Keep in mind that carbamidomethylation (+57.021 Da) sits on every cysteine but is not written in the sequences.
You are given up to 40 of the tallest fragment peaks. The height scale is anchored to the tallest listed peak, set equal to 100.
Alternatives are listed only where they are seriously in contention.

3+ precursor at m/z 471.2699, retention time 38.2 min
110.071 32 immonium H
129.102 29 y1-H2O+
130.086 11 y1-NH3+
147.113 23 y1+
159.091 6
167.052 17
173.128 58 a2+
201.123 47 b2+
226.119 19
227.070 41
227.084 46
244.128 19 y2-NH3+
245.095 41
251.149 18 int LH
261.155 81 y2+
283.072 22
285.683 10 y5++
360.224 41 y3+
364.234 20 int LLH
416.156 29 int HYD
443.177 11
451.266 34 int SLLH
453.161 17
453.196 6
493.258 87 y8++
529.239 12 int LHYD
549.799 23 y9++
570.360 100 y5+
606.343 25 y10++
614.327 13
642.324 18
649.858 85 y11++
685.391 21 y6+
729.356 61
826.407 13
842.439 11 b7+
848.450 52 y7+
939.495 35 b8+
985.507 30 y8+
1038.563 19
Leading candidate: LSLLHYDPIVNK
Reliability: near certain
Modifications: none; Calculated mass: 1410.7871 Da; Precursor mass error: +0.5 ppm; Explained intensity: 73%; Bonds covered: 11 of 11; Measured neutral mass: 1410.788 Da; Residues the ladder does not order: none

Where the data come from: Peptides were produced with trypsin as the protease. Acquired on Orbitrap Fusion Lumos with HCD.